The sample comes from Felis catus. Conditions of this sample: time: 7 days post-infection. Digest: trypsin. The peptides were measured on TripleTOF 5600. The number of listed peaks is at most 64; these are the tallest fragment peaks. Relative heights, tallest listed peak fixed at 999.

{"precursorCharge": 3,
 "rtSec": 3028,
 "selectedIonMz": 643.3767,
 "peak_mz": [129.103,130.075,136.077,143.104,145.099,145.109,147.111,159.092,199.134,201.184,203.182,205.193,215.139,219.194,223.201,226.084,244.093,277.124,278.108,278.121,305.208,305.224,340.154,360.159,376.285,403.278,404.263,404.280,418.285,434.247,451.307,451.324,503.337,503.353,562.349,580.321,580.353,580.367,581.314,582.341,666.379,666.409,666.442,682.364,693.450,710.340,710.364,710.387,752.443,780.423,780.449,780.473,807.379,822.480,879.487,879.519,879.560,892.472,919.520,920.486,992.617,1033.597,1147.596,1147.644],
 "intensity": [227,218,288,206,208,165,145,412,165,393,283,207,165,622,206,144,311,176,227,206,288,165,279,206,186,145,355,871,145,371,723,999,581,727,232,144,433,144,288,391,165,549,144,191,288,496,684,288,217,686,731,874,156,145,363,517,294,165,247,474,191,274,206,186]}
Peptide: [iTRAQ8plex]-VVYNVLNELEK[iTRAQ8plex] - firm, 99%
Calculated monoisotopic mass: 1927.1240 Da; Share of listed intensity explained: 29%; Bond coverage: 10 of 10; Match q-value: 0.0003; Protein match: SP100 nuclear antigen (SP100, A0ABI7YBA5); Location: 80-90; Order not shown by the fragments: none
Identified fragments:
ion	m/z
y1	451.32
b1	404.28
b4	780.45
b2	503.35
b3	666.41
b5	879.52
imm(Y)	136.08
y3	693.45
y5-NH3	919.52
y2-H2O	562.35
b6	992.62
a1	376.29
y4	822.48
y2	580.37